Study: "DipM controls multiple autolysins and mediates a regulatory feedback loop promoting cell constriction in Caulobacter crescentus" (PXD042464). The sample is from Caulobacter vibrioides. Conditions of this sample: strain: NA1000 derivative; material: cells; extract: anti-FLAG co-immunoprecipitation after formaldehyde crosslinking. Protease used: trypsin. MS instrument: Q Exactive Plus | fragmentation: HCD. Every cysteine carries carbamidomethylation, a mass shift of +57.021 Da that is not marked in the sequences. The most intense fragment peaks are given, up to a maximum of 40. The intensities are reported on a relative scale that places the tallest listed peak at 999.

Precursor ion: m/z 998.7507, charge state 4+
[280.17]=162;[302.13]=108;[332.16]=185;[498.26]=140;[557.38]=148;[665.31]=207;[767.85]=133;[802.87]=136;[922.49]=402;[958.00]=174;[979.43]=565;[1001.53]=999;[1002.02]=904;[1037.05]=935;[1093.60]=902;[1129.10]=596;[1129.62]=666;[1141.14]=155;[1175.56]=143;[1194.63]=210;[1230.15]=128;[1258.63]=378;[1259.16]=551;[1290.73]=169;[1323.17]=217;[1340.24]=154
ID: M(+15.99)IAWFGGAEPVTAEGAMALASAYQAIGQNPQATDLIRR
Estimated confidence: 90%
Formula: C175H275N49O54S2
Monoisotopic mass: 3990.9720 Da
Explained intensity: 65%
Backbone bonds with an ion: 15 of 37
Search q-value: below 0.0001
Neutral mass: 3990.974 Da
Residues the ladder does not order: M1-A3, W4-F5, G6-E9, P10-V11, T12-A13, Y23-D34, L35-R38
Explained peaks:
- 1001.53: y18^2+
- 1037.05: y19^2+
- 1093.60: y20^2+
- 1129.10: y21^2+
- 979.43: b9
- 922.49: y16^2+
- 1258.63: y24^2+
- 1323.17: y25^2+
- 1194.63: y22^2+
- 665.31: b5
- 332.16: b3
- 958.00: y17^2+
- 557.38: y4
- 1175.56: b11
- 1230.15: y23^2+